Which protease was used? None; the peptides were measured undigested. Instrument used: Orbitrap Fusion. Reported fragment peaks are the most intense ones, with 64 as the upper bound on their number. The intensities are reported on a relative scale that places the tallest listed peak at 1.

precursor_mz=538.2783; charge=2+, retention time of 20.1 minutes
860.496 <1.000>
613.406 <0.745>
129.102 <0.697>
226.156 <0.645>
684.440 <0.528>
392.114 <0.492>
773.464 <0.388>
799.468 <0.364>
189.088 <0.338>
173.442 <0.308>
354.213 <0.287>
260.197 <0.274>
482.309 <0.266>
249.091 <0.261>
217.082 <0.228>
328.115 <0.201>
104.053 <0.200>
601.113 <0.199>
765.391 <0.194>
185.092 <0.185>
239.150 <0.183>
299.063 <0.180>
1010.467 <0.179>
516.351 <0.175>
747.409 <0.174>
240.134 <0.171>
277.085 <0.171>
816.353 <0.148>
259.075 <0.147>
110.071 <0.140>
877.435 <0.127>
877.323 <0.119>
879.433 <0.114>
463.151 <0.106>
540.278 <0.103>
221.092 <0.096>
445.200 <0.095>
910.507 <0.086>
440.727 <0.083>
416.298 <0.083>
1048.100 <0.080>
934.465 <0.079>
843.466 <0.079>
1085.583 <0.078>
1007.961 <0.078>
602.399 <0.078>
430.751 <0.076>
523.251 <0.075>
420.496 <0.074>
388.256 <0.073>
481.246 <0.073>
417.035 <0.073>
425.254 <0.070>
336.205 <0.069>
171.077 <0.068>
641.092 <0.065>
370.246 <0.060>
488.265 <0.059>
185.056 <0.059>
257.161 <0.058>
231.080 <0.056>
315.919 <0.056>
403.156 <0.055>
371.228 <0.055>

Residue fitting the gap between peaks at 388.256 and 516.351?
Taking the difference yields 128.095, in agreement with lysine (K), residue mass 128.095.

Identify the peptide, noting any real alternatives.
M[Oxidation]EDAPKQKL, probability 0.99

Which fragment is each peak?
260.197 = y2+; 388.256 = y3+; 516.351 = y4+; 613.406 = y5+; 684.440 = y6+; 799.468 = y7+; 277.085 = b2+; 392.114 = b3+; 463.151 = b4+; 816.353 = b7+; 370.246 = y3-H2O+; 371.228 = y3-NH3+; 910.507 = y8-H2O+; 259.075 = b2-H2O+; 328.115 = b3-CH4SO+; 249.091 = a2+; 354.213 = PKQ internal; 425.254 = APKQ internal; 482.309 = PKQK internal; 104.053 = imm(M)

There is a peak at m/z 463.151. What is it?
What appears at m/z 463.151 is b4+, namely the first 4 residues (MEDA), charge 1+.

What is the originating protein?
DnaJ homolog subfamily C member 21 (DNAJC21, Q5F1R6), residues 374 to 382.

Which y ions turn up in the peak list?
y2, y3, y4, y5, y6 and y7.